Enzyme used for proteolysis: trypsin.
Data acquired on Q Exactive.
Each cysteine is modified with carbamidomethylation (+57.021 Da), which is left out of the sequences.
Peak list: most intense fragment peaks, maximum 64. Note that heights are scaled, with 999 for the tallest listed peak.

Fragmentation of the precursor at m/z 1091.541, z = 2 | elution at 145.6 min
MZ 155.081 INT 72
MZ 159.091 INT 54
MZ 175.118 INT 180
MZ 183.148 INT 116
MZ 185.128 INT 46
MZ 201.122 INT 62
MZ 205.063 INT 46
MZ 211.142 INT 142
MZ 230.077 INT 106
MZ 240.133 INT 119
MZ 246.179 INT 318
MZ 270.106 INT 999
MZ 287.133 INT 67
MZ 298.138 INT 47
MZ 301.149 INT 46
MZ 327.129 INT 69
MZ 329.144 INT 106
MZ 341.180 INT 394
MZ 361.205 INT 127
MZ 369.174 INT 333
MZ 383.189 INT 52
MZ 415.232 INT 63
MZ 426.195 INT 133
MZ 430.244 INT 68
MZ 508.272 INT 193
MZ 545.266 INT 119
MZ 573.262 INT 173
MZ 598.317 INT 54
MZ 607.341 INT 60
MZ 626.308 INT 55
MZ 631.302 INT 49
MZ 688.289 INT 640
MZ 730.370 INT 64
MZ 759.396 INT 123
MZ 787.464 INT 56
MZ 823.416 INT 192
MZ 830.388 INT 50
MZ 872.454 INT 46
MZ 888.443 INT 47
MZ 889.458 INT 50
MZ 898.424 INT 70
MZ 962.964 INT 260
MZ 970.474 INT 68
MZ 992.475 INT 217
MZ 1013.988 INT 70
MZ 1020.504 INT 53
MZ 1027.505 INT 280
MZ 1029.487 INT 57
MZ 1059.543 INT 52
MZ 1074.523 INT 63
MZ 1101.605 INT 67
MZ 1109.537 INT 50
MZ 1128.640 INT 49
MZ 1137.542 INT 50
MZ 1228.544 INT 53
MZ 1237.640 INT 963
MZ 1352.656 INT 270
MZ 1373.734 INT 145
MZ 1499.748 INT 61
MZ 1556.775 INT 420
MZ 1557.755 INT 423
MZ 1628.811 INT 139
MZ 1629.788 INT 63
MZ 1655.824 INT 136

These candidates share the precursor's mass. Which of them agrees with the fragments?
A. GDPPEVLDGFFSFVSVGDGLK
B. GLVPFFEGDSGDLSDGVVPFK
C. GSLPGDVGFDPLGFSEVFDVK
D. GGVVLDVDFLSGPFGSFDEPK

The answer is GSLPGDVGFDPLGFSEVFDVK, option C. Matching the b and y ions to the spectrum gives 1 for A, 0 for B, 15 for C and 0 for D.

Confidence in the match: 0.99
Annotation: 240.133: b3-H2O, 246.179: y2, 270.106: PGD internal, 329.144: GDVG internal, 361.205: y3, 369.174: PGDV internal, 383.189: LPGD internal, 415.232: PLGF internal, 426.195: PGDVG internal, 508.272: y4, 573.262: PGDVGF internal, 598.317: a7, 607.341: y5, 626.308: b7, 631.302: PLGFSE internal, 823.416: y7, 830.388: b9, 962.964: y18++, 970.474: y8, 1027.505: y9, 1137.542: b12-H2O, 1237.640: y11, 1352.656: y12, 1499.748: y13, 1556.775: y14, 1655.824: y15